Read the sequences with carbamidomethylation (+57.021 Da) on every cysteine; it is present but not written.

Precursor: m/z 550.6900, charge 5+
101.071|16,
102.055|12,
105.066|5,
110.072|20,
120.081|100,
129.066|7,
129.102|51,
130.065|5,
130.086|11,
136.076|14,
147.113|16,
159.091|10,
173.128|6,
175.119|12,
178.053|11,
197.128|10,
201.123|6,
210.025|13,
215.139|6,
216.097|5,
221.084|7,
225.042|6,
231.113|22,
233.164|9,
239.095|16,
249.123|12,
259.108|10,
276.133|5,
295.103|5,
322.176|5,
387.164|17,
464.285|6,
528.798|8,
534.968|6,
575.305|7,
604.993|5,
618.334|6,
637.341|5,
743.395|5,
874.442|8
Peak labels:
120.081  imm F
129.102  y1-H2O
110.072  imm H
387.164  b3-H2O
101.071  imm Q
147.113  y1
249.123  a2
102.055  a1
130.086  y1-NH3
259.108  b2-H2O
874.442  y8
575.305  y10(2+)
201.123  y5(3+)
464.285  y4
604.993  y16(3+)
276.133  int FQ
637.341  y17(3+)
Potential peptides:
- EFQLFSSPHGKDLLFKDSAHGFLK isolated at M+1 [90%]
Molecular formula: C129H190N32O35; Cleavages seen: 7 of 23; Protein: Serotransferrin (TF, P02787); Neutral mass: 2748.414 Da (M+1 peak); Residues whose order the peaks leave open: E1-S7, H9-L14, F15-K16, D17-A19, G21-L23

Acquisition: The biological material was derived from Homo sapiens. Conditions of this sample: material: peripheral blood mononuclear cells; treatment: inflammatory stimulation; extract: cytoplasmic protein fraction; method: Q Exactive, shotgun LC-MS/MS. Digestion: trypsin. Which fragmentation method? HCD.